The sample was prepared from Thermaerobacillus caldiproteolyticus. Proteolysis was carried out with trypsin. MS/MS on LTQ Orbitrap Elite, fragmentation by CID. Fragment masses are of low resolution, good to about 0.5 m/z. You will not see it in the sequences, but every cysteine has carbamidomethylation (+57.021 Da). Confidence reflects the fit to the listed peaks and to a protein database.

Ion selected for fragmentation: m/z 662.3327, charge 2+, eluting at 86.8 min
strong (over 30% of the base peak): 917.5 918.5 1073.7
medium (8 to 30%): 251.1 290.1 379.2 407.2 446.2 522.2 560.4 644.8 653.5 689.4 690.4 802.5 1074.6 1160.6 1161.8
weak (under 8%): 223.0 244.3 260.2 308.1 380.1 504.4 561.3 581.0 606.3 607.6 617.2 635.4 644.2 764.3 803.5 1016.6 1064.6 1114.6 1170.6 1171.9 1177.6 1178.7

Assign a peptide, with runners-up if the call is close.
YSGVDLENWLK (99%)

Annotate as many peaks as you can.
a2 at 223.0, b2 at 251.1, y2 at 260.2, b3-18 at 290.1, b3 at 308.1, a4 at 379.2, b4 at 407.2, y3 at 446.2, b5-18 at 504.4, b5 at 522.2, y4 at 560.4, y4 iso1 at 561.3, y10^2 at 581.0, b6-18 at 617.2, b6 at 635.4, precursor-18^2 at 653.5, y5 at 689.4, y5 iso1 at 690.4, b7 at 764.3, y6 at 802.5, y6 iso1 at 803.5, y7 at 917.5, y7 iso1 at 918.5, y8 at 1016.6, b9 at 1064.6, y9 at 1073.7, y9 iso1 at 1074.6, y10 at 1160.6, b10 at 1177.6, b10 iso1 at 1178.7

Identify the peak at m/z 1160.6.
At m/z 1160.6 the ion is y10, which denotes the last 10 residues (SGVDLENWLK), charge 1+.

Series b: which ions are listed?
b2, b3, b4, b5, b6, b7, b9 and b10.

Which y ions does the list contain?
y2, y3, y4, y5, y6, y7, y8, y9 and y10.

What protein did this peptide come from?
carbonic anhydrase (HNR31_000656, A0A7V9Z4J8), residues 128 to 138.